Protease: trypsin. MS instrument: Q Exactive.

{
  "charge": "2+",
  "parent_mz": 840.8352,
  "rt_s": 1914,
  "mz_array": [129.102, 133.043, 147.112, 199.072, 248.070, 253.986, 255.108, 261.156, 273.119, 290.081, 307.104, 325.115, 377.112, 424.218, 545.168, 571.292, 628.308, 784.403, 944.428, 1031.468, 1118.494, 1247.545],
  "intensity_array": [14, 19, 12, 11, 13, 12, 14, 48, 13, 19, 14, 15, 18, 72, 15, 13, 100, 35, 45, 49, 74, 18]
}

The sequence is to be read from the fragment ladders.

The precursor at m/z 840.8352 with charge 2+ has a neutral mass of 1679.656 Da.

y ladder as read from the C-terminus, with water plus a proton (19.018) as the base:
y1 147.112: +128.094 = K
y2 261.156: +114.044 = N
y3 424.218: +163.062 = Y
y4 571.292: +147.074 = F
y5 628.308: +57.016 = G
y 784.403: +156.095 = perhaps R, or G + V (order unknown)
y 944.428: +160.025 = C(+57.02)
y 1031.468: +87.040 = S
y 1118.494: +87.026 = S
y 1247.545: +129.051 = E
Subtract the last y ion from the whole peptide (MH+): 433.12 = an unassigned stretch

So far the sequence reads <gap 433.12>ESSC(+57.02)<gap 156.095>GFYNK, with masses in place of the unread parts.

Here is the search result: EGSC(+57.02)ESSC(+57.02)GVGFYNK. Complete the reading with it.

EGSC(+57.02) accounts for the 433.12 gap (calc. 433.127).
GV accounts for the 156.095 gap (calc. 156.090).
Total: 1679.656 Da calculated, 1679.656 Da from the precursor.

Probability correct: 0.99
Annotation:
y5	628.308
y10	1118.494
y3	424.218
y9	1031.468
y2	261.156
y8	944.428
y7	784.403
C(+57.02)E internal	290.081
imm C(cam)	133.043
SC(+57.02)E internal	377.112
y11	1247.545
b5-H2O	545.168
y1-H2O	129.102
y4	571.292
SC(+57.02) internal	248.070
y1	147.112